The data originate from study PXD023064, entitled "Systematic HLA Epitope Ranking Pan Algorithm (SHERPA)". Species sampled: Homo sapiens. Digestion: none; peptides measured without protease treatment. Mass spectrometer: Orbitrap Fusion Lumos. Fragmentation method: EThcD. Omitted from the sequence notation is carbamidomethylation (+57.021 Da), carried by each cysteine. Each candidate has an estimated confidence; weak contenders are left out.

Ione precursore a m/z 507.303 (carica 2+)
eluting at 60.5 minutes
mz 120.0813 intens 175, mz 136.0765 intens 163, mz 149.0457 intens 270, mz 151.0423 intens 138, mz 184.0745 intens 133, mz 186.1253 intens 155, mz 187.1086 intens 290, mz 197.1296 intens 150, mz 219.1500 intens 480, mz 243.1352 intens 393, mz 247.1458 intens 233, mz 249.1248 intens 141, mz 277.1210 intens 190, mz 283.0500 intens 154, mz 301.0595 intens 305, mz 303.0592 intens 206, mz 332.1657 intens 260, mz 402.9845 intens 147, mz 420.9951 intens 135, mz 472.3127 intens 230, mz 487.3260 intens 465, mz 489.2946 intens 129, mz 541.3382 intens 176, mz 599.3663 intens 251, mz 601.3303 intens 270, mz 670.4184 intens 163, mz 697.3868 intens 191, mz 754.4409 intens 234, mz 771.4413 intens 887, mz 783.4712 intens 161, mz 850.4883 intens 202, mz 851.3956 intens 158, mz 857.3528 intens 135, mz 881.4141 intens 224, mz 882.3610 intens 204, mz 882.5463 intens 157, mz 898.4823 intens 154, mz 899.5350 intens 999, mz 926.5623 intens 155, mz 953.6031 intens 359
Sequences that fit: {"DVIAQGIGKL": "near certain, 99%"}
Mods: none
Chemical formula: C45H80N12O14
Monoisotopic mass: 1012.5917 Da
Matched intensity: 39%
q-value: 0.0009
Protein: Large ribosomal subunit protein P2 (RPLP2, P05387)
Protein's organism: Homo sapiens
Annotated peaks: [(187.1086, "a2"), (472.3127, "z5+H"), (487.3260, "y5"), (599.3663, "z6"), (601.3303, "c6"), (697.3868, "b7"), (771.4413, "c8"), (783.4712, "z8"), (882.5463, "z9"), (899.5350, "c9")]